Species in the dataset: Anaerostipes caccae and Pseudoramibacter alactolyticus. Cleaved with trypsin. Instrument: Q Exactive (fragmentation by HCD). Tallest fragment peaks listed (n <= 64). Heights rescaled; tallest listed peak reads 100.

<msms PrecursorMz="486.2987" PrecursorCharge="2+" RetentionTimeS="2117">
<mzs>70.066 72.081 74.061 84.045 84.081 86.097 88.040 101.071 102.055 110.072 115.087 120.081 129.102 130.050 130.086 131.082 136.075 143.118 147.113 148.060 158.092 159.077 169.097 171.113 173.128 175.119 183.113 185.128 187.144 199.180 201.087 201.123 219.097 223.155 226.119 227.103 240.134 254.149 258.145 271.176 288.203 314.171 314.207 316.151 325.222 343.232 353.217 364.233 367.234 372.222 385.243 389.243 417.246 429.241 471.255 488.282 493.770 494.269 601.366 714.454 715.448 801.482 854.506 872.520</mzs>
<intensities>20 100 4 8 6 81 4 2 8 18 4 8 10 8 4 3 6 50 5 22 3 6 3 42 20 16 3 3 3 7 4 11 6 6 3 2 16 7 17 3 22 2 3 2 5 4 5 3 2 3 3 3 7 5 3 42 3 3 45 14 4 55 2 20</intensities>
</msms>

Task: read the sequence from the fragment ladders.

Charge 2+ and m/z 486.2987 put the neutral mass of the precursor at 970.583 Da.

Reading from the C-terminal end, the y series starts at water plus a proton (19.018):
y1 175.119: +156.101 = R
y2 288.203: +113.084 = L/I
y3 417.246: +129.043 = E
y4 488.282: +71.036 = A
y5 601.366: +113.084 = L/I
y6 714.454: +113.088 = L/I
y7 801.482: +87.028 = S
y8 872.520: +71.038 = A
Mass difference, last y ion to MH+: 99.07 = V

b series (read from the N-terminus; start 1.007, a proton):
b2 171.113: +170.106 = maybe A + V, or G + L/I; order not shown
b3 258.145: +87.032 = S

The matching peptide is VASLIAELR; 970.581 Da is its calculated mass. Note that the steps do not separate L from I.

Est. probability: 99%
Interpreted peaks: 72.081 -> imm V; 84.045 -> imm E-H2O; 86.097 -> imm L/I; 102.055 -> imm E; 131.082 -> AS-CO internal; 143.118 -> a2; 158.092 -> y1-NH3; 159.077 -> AS internal; 171.113 -> b2; 173.128 -> SL-CO internal; 175.119 -> y1; 183.113 -> SL-H2O internal; 185.128 -> IA internal; 201.087 -> AE internal; 201.123 -> SL internal; 240.134 -> b3-H2O; 258.145 -> b3; 271.176 -> y2-NH3; 288.203 -> y2; 314.171 -> IAE internal; 314.207 -> SLI internal; 353.217 -> b4-H2O; 385.243 -> ASLI internal; 417.246 -> y3; 471.255 -> y4-NH3; 488.282 -> y4; 601.366 -> y5; 714.454 -> y6; 801.482 -> y7; 854.506 -> y8-H2O; 872.520 -> y8